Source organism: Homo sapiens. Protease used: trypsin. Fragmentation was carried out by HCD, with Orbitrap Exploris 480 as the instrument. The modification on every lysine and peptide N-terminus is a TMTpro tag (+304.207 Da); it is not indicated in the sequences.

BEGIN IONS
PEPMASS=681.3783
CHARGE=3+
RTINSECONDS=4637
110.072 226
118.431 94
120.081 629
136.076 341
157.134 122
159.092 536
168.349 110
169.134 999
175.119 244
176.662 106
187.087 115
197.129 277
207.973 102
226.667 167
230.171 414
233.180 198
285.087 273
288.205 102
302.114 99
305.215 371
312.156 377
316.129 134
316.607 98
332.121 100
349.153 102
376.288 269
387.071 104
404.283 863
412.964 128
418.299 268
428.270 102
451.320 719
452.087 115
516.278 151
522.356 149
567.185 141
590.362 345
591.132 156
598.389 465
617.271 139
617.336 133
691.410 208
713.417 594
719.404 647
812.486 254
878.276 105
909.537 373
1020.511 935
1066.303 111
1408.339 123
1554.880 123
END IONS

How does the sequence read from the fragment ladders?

The precursor ion (m/z 681.3783, charge 3+) has a neutral mass of 2041.113 Da.

y series read C-terminus first; origin at water plus a proton (19.018):
y1 451.320: +432.302 = K(+304.21)
y2 598.389: +147.069 = F
y3 713.417: +115.028 = D
y4 812.486: +99.069 = V
y5 909.537: +97.051 = P
Remainder from the last y ion to MH+: 1132.58 = a gap (residues unknown)

b ladder, starting at 1.007 for a proton, read from the N-terminus:
b1 404.283: +403.276 = V with the terminal +304.21
b2 590.362: +186.079 = W
b3 719.404: +129.042 = E
b5 1020.511: +301.107 = a gap, perhaps D + W

Between the cleavages of b 1020.511 and y 909.537, by the precursor mass: 113.08 = L/I

Reading, N- to C-terminus: VWE[301.107]LPVDFK (unresolved stretches are given as masses). L stands for leucine or isoleucine, which have the same mass.

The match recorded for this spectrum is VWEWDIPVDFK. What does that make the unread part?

301.107 = WD (calculated 301.106)
Total: 2041.117 Da calculated, 2041.113 Da from the precursor.

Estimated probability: 99%
Matched peaks: 120.081 (F immonium), 159.092 (W immonium), 169.134 (internal PV-CO), 197.129 (internal PV), 302.114 (internal WD), 305.215 (whole tag), 312.156 (internal PVD), 316.129 (internal WE), 376.288 (a1), 404.283 (b1), 451.320 (y1), 590.362 (b2), 598.389 (y2), 691.410 (a3), 713.417 (y3), 719.404 (b3), 812.486 (y4), 909.537 (y5), 1020.511 (b5)